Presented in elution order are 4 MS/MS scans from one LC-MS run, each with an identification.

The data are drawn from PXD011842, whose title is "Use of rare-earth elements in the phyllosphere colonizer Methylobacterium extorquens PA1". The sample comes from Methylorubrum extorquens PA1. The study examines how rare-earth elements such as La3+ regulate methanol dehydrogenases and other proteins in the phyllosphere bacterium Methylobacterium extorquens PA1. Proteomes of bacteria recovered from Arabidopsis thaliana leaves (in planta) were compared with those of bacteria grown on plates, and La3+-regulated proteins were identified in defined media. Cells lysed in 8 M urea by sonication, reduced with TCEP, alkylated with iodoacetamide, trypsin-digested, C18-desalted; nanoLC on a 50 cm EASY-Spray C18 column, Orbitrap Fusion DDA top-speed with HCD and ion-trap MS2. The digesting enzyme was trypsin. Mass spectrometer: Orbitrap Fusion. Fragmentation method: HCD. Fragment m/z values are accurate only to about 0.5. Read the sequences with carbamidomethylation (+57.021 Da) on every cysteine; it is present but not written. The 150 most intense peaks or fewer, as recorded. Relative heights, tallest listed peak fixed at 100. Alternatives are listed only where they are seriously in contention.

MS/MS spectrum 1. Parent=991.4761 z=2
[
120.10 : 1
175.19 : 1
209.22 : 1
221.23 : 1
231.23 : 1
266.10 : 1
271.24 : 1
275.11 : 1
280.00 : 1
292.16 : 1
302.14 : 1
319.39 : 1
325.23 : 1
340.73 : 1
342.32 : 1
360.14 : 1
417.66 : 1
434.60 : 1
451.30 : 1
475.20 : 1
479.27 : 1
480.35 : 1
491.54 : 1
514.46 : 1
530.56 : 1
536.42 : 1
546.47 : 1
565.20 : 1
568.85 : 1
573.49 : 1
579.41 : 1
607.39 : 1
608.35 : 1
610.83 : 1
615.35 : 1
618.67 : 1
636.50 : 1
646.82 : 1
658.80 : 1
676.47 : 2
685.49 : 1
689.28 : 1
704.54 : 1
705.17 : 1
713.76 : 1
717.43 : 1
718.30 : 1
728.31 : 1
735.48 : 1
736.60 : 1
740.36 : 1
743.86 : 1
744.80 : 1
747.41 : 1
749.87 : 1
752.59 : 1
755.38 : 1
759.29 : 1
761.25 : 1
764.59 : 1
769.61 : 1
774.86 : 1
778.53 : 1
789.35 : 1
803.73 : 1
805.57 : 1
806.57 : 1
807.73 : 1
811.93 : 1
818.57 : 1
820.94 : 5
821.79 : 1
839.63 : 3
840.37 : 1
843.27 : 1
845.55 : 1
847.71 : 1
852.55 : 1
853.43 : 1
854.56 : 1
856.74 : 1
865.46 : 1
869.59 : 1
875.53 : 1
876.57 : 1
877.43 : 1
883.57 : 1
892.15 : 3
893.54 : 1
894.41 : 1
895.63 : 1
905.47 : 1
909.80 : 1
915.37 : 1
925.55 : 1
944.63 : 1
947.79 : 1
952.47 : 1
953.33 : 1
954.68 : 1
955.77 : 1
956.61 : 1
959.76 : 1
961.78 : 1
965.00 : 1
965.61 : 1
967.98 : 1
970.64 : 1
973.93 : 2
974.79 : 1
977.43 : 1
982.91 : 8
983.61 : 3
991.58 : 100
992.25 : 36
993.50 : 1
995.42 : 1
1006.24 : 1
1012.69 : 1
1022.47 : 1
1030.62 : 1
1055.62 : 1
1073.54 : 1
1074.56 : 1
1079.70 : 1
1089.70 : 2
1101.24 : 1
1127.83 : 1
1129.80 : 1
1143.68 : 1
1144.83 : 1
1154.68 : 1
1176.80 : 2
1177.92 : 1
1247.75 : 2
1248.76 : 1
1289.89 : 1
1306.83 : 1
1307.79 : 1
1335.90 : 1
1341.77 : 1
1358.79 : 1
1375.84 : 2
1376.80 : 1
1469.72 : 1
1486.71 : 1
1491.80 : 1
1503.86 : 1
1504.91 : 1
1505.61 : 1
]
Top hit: AQAAHQQASHLYGQMANR 99%
Precursor error: +2.0 ppm; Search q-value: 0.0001
Annotation:
| m/z | ion |
|---|---|
| 175.19 | y1 |
| 271.24 | b3 |
| 325.23 | b4-NH3 |
| 342.32 | b4 |
| 451.30 | a5 |
| 579.41 | a6 |
| 607.39 | b6 |
| 608.35 | b6 M+1 |
| 676.47 | y6 |
| 717.43 | b7-H2O |
| 735.48 | b7 |
| 736.60 | b7 M+1 |
| 778.53 | a8 |
| 806.57 | b8 |
| 807.73 | b8 M+1 |
| 820.94 | y14++ |
| 839.63 | y7 |
| 856.74 | y15++ |
| 875.53 | b9-H2O |
| 876.57 | b9-NH3 |
| 877.43 | b9-NH3 M+1 |
| 892.15 | y16++ |
| 893.54 | b9 |
| 894.41 | b9 M+1 |
| 952.47 | y8 |
| 953.33 | y8 M+1 |
| 982.91 | p-H2O++ |
| 1012.69 | b10-H2O |
| 1030.62 | b10 |
| 1089.70 | y9 |
| 1143.68 | b11 |
| 1144.83 | b11 M+1 |
| 1176.80 | y10 |
| 1177.92 | y10 M+1 |
| 1247.75 | y11 |
| 1248.76 | y11 M+1 |
| 1306.83 | b12 |
| 1307.79 | b12 M+1 |
| 1358.79 | y12-NH3 |
| 1375.84 | y12 |
| 1376.80 | y12 M+1 |
| 1491.80 | b14 |
| 1503.86 | y13 |
| 1504.91 | y13 M+1 |

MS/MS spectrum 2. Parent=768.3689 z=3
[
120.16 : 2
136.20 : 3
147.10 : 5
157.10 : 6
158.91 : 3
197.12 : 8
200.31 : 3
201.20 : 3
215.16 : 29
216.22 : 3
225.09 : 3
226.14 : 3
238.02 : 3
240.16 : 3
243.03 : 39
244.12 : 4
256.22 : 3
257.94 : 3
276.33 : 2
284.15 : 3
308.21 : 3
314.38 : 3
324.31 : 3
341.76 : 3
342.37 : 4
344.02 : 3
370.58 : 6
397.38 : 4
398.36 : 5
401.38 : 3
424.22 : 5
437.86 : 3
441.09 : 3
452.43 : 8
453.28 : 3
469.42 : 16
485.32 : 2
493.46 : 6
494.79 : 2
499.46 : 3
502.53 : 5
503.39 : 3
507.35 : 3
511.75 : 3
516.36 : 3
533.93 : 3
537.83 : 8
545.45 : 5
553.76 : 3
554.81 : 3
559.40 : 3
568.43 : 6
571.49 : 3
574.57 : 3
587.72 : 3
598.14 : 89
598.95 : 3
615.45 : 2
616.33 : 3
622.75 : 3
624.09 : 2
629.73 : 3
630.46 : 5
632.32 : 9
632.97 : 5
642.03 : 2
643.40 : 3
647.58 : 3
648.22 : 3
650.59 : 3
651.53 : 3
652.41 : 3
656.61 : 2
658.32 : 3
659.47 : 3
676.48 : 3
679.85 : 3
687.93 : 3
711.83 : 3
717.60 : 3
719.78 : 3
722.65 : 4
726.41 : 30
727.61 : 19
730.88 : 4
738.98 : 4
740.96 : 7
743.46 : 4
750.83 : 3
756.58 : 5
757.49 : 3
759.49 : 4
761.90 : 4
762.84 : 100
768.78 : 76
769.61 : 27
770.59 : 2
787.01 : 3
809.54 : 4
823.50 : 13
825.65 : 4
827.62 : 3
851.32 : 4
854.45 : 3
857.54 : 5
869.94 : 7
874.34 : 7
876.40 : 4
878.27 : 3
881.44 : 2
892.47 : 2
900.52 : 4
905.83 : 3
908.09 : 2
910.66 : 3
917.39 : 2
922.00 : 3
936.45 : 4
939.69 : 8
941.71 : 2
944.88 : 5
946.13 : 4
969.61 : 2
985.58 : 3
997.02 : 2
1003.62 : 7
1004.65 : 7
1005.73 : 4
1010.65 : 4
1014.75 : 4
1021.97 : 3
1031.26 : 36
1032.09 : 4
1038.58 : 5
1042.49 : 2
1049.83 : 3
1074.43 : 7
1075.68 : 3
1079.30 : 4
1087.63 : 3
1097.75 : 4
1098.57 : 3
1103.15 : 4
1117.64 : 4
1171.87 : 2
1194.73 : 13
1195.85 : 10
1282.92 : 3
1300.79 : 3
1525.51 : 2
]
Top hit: ELGDEDGRDELAELEDKIEK 99%
Precursor error: +1.6 ppm; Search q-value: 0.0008; Organism: Methylorubrum extorquens
Annotation:
| m/z | ion |
|---|---|
| 147.10 | y1 |
| 215.16 | a2 |
| 243.03 | b2 |
| 632.32 | y5 |
| 874.34 | y7 |
| 944.88 | y16++ |
| 1031.26 | y18++ |
| 1074.43 | y9 |

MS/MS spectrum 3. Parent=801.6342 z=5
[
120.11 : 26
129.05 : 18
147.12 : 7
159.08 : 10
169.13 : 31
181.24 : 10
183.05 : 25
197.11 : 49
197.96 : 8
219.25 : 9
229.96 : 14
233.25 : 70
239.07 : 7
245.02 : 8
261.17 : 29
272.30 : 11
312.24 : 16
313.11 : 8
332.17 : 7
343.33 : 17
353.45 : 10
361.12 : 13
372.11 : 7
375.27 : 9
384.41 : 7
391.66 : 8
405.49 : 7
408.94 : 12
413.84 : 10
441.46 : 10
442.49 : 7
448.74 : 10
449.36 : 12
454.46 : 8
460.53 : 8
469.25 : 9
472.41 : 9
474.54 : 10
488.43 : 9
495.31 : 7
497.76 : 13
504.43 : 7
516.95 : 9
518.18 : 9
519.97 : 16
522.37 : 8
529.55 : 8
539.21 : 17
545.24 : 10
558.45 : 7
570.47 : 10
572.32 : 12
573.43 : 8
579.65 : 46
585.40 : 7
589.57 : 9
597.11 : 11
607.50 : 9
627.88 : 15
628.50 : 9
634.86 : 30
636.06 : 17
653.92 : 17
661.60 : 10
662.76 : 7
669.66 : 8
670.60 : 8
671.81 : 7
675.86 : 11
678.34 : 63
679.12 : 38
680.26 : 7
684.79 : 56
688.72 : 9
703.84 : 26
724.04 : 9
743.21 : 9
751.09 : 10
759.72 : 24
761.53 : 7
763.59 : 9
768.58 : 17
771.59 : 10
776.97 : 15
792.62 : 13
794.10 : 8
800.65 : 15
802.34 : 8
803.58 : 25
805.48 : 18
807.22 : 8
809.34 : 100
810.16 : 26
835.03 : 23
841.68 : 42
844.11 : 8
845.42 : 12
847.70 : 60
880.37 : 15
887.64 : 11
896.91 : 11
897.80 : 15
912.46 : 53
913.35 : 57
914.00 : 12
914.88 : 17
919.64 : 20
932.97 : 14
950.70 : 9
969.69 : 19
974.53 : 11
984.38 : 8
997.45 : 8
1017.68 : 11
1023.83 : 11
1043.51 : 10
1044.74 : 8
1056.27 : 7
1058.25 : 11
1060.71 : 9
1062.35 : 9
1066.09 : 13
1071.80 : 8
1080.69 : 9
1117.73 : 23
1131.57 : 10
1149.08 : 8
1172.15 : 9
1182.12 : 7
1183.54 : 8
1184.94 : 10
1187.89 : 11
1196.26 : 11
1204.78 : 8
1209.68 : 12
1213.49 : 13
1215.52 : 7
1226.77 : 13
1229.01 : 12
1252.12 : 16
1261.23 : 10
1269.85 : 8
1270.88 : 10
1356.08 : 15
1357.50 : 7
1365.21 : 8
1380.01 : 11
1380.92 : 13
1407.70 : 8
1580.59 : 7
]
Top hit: IFAGVDVTKEPIPVLPTVHYNMGGIPTNFHGEVLTLK 99%
Precursor error: +1.6 ppm; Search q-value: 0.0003
Annotation:
| m/z | ion |
|---|---|
| 120.11 | imm. F |
| 147.12 | y1 |
| 233.25 | a2 |
| 261.17 | b2 |
| 332.17 | b3 |
| 474.54 | y4 |
| 488.43 | b5 |
| 579.65 | b11++ or y10++ |
| 585.40 | b6-H2O |
| 678.34 | y12++ |
| 684.79 | b13++ |
| 759.72 | y7 |
| 809.34 | y22+++ |
| 912.46 | y25+++ |
| 1043.51 | y9 or b10-NH3 |
| 1060.71 | b10 |
| 1213.49 | y22++ |
| 1215.52 | b34+++ |
| 1269.85 | y23++ |
| 1270.88 | b12 |

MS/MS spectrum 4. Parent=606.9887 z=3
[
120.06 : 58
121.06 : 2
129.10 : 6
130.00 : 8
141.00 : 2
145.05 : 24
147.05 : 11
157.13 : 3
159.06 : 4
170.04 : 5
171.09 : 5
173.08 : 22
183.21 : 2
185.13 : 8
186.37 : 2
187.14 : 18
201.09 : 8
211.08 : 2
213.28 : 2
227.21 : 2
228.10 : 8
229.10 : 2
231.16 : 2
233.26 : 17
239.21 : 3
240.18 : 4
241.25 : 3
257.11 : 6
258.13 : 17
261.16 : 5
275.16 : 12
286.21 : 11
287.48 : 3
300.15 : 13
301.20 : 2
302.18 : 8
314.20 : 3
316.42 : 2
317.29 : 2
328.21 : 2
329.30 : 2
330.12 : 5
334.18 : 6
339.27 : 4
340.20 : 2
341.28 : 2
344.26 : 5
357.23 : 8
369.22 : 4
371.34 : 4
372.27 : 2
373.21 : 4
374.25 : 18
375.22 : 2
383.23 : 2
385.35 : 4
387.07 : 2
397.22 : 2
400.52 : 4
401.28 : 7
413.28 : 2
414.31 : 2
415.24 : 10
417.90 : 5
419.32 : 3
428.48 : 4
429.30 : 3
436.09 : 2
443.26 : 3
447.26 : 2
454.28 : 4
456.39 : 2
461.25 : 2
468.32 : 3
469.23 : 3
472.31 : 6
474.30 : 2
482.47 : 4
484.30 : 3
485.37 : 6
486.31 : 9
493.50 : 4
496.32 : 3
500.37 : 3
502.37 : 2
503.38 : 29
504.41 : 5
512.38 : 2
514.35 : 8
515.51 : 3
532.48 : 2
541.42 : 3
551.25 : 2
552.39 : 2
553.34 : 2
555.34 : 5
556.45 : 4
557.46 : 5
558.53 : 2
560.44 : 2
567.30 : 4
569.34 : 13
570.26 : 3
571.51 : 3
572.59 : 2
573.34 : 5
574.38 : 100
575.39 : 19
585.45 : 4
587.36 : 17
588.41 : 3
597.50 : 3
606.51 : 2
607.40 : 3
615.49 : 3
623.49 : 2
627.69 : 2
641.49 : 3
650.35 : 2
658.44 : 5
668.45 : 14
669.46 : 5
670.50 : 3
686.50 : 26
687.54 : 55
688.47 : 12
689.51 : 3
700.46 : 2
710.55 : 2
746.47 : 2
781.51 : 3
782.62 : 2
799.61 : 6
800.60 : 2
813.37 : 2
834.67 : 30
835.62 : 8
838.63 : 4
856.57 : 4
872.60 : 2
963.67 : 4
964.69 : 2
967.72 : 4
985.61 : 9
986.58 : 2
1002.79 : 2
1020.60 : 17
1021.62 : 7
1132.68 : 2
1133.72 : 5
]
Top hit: TALADDVLGEFIAEVQK 99%
Precursor error: +1.7 ppm; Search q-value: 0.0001
Annotation:
| m/z | ion |
|---|---|
| 120.06 | imm. F |
| 145.05 | a2 |
| 147.05 | y1 |
| 173.08 | b2 |
| 258.13 | y2-NH3 or a3 |
| 275.16 | y2 |
| 286.21 | b3 |
| 357.23 | b4 |
| 374.25 | y3 |
| 375.22 | y3 M+1 |
| 472.31 | b5 |
| 486.31 | y4-NH3 |
| 503.38 | y4 |
| 504.41 | y4 M+1 |
| 569.34 | b6-H2O |
| 570.26 | b6-H2O M+1 |
| 574.38 | y5 |
| 575.39 | y5 M+1 |
| 587.36 | b6 |
| 588.41 | b6 M+1 |
| 668.45 | b7-H2O |
| 686.50 | b7 |
| 687.54 | y6 |
| 688.47 | y6 M+1 |
| 799.61 | b8 |
| 800.60 | b8 M+1 |
| 834.67 | y7 |
| 835.62 | y7 M+1 |
| 856.57 | b9 |
| 963.67 | y8 |
| 964.69 | y8 M+1 |
| 985.61 | b10 |
| 986.58 | b10 M+1 |
| 1020.60 | y9 |
| 1021.62 | y9 M+1 |
| 1132.68 | b11 |
| 1133.72 | y10 |